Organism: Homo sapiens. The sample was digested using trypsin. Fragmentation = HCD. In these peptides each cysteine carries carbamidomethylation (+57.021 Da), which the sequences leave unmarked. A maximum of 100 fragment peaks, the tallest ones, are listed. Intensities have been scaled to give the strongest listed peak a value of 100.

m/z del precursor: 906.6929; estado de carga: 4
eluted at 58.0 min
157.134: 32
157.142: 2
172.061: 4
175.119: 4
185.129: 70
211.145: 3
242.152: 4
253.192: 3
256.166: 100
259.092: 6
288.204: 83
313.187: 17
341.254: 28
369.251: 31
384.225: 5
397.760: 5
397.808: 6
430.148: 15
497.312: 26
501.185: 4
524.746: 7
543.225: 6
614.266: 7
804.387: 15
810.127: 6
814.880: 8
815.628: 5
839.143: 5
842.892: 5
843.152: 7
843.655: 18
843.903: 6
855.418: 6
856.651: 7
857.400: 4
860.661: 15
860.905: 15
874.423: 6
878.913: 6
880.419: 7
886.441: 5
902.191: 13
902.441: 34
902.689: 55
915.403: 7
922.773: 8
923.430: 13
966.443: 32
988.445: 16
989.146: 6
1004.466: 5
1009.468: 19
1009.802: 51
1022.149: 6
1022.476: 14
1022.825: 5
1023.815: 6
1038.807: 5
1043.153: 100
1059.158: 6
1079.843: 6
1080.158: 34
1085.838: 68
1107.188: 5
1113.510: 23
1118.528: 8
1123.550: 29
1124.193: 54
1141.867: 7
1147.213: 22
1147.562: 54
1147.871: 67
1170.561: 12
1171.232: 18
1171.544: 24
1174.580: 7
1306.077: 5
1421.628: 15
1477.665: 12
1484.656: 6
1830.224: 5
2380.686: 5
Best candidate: LAALQTEMENLALHLFYM(ox)QNIDQDMRDDIR 0.85
Cleavages seen: 12 of 29 | Source protein: Coiled-coil domain-containing protein 40 (CCDC40, Q4G0X9) | Residues: 387-416 | Protein's organism: Homo sapiens
Assigned peaks: [(157.134, "a2"), (175.119, "y1"), (185.129, "b2"), (242.152, "internal LQ"), (256.166, "b3"), (288.204, "y2"), (313.187, "internal ALQ"), (341.254, "a4"), (369.251, "b4"), (384.225, "internal AALQ"), (497.312, "b5"), (524.746, "y8++"), (860.661, "y28++++"), (860.905, "y28++++ 13C"), (902.191, "precursor-H2O++++"), (902.441, "precursor-NH3++++"), (902.689, "precursor-NH3++++ 13C"), (922.773, "y22+++"), (988.445, "y15++"), (1009.468, "y24+++"), (1009.802, "y24+++ 13C"), (1043.153, "y25+++"), (1085.838, "y26+++"), (1113.510, "y17++"), (1147.213, "y28+++"), (1174.580, "b20++")]